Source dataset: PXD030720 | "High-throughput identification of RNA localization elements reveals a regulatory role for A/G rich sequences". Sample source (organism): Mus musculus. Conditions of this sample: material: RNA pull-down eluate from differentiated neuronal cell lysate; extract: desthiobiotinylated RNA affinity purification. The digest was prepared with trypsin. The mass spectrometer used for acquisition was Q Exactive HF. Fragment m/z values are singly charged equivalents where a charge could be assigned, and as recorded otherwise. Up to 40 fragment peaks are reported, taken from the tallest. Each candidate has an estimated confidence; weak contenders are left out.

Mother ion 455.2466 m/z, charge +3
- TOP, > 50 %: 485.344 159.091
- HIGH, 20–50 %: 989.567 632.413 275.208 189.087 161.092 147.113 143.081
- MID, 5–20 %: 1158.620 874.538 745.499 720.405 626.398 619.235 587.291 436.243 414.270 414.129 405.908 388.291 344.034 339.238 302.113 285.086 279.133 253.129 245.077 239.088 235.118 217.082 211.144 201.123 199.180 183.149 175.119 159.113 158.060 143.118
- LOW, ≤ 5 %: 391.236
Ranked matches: {"STWDEIFPLKK": "99%"}
Mods: none
Elemental formula: C65H98N14O18
Matched intensity: 71%
Bond coverage: 9 of 10
Order not shown by the fragments: S1-T2
Fragment annotation: y1 147.113; Imm-W 159.091; a2 161.092; int(PL-CO) 183.149; b2 189.087; int(PL) 211.144; int(DE-CO) 217.082; int(DE) 245.077; y2 275.208; int(WD) 302.113; int(PLK) 339.238; y3 388.291; y4 485.344; b5 619.235; y5 632.413; y6 745.499; y7 874.538; y8 989.567; y9-NH3 1158.620